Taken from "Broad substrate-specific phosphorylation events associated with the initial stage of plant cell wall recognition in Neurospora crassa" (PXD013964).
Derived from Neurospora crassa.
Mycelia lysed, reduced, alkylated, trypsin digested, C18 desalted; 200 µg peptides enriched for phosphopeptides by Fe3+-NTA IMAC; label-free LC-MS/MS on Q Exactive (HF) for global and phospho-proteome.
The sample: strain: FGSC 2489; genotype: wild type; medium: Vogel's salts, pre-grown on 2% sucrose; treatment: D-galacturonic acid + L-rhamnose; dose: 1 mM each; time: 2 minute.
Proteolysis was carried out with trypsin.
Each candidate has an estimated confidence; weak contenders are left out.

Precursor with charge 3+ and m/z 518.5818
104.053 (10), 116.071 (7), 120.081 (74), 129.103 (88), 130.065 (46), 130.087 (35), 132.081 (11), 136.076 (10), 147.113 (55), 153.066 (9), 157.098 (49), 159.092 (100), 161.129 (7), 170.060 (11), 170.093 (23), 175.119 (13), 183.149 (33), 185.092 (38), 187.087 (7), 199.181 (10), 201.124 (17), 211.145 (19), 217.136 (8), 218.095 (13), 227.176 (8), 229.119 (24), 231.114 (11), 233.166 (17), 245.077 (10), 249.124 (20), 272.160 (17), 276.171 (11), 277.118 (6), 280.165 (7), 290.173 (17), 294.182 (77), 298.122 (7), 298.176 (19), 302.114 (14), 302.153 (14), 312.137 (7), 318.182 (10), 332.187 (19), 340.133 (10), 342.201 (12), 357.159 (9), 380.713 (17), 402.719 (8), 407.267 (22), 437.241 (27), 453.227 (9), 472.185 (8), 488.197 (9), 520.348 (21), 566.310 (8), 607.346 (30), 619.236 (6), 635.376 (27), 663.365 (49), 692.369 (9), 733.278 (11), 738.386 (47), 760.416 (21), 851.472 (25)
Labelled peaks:
- y1, 147.113
- y2, 294.182
- y3, 407.267
- y4, 520.348
- y5, 635.376
- b6, 733.278
- y1-H2O, 129.103
- y1-NH3, 130.087
- y2-H2O, 276.171
- y6-NH3(2+), 402.719
- b3-NH3, 357.159
- b4-NH3, 472.185
- a2, 218.095
- internal DLI, 342.201
- internal KDED, 488.197
- imm(M), 104.053
- imm(F), 120.081
- imm(W), 159.092
Top candidate: NMKDEDWDLIFK
How sure: very strong, 99%
Lower-ranked matches: n/a
Modified residues: none
Elemental formula: C70H104N16O22S
Calculated mass: 1552.7232 Da
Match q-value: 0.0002
Protein match: Peroxisomal hydratase-dehydrogenase-epimerase (fox-2, Q01373)
Location: 110-121
Protein's organism: Neurospora crassa
Neutral mass: 1552.724 Da
Order not fixed by the main ion series: N1-D6